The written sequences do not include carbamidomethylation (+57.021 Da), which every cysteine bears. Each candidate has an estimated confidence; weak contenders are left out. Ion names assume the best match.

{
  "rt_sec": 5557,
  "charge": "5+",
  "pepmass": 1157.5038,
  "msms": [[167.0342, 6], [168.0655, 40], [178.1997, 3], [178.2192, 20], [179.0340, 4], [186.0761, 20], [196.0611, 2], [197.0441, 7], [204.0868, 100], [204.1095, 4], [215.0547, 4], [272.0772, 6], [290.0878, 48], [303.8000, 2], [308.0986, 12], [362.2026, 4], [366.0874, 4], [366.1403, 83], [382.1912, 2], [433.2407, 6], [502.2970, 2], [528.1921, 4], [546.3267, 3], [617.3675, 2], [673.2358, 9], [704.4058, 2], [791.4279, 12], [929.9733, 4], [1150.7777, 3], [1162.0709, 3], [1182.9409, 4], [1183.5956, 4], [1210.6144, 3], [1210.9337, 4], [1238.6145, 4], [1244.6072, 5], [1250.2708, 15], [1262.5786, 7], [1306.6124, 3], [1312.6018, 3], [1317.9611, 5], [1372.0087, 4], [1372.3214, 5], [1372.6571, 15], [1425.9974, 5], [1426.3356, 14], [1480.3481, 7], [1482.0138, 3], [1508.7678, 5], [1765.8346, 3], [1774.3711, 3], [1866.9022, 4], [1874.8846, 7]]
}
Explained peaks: 168.0655 = HexNAc-2H2O | 186.0761 = HexNAc-H2O | 204.0868 = HexNAc | 290.0878 = NeuGc-H2O | 308.0986 = NeuGc | 362.2026 = y(3) | 366.1403 = HexHexNAc | 433.2407 = y(4) | 528.1921 = Hex2HexNAc | 546.3267 = y(5) | 617.3675 = y(6) | 704.4058 = y(7) | 791.4279 = y(8) | 929.9733 = b(17)²⁺ | 1250.2708 = Y1³⁺ | 1262.5786 = b(12) | 1317.9611 = Y2³⁺ | 1372.0087 = Y3³⁺ | 1425.9974 = Y4³⁺ | 1426.3356 = Y4³⁺ iso1 | 1874.8846 = Y1²⁺
Candidates, best first: {"VIATGHSHESQDLRVIDFN(HexNAc4Hex5NeuGc2)CTTSSVSSALANTK with an M+1 precursor": 0.90}
Calculated monoisotopic mass: 5781.4839 Da; Bond coverage: 8 of 32; Residues whose order the peaks leave open: V1-D12, L13-D17, F18-V25, N31-K33

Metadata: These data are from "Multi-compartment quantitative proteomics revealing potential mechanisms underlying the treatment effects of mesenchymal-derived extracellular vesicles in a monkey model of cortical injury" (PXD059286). Taxon: Macaca mulatta. Recorded for this sample: material: depleted plasma; health: cortical injury of primary motor cortex; time: 14 days after injury (before second infusion). Protein digestion was performed with trypsin. Fragment spectra were generated by HCD and measured on Orbitrap Fusion Lumos.